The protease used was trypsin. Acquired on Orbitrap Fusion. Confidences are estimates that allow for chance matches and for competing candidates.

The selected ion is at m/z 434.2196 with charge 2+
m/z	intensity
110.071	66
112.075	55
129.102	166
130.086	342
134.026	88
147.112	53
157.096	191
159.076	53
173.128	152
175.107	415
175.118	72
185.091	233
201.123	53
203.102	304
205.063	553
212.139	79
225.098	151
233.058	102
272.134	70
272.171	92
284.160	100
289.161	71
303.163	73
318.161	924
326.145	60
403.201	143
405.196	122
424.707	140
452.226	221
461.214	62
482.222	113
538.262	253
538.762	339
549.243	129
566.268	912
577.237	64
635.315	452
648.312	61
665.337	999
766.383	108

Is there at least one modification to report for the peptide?
No reportable modification.

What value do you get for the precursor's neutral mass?
866.425 Da, the result of (m/z minus 1.00728) times 2.

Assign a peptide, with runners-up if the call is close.
#1 TTVNYNR - 0.99

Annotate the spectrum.
665.34 = y5, 566.27 = y4, 175.11 = a2, 203.10 = b2, 185.09 = b2-H2O, 452.23 = y3, 173.13 = int TV-CO, 549.24 = y4-NH3, 766.38 = y6, 284.16 = b3-H2O, 175.12 = y1, 289.16 = y2, 272.13 = y2-NH3, 648.31 = y5-NH3, 201.12 = int TV

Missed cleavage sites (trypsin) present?
The peptide contains none.

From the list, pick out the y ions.
y1, y2, y3, y4, y5 and y6.

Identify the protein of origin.
Uncharacterized protein (UPF0371 family) (ABID13_000084, A0ABV2FR48, Enterocloster citroniae), residues 266 to 272; the same sequence is also encoded elsewhere (other genes: 2).

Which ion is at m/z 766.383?
The peak at m/z 766.383 is the ion y6, which here means the last 6 residues (TVNYNR), charge 1+.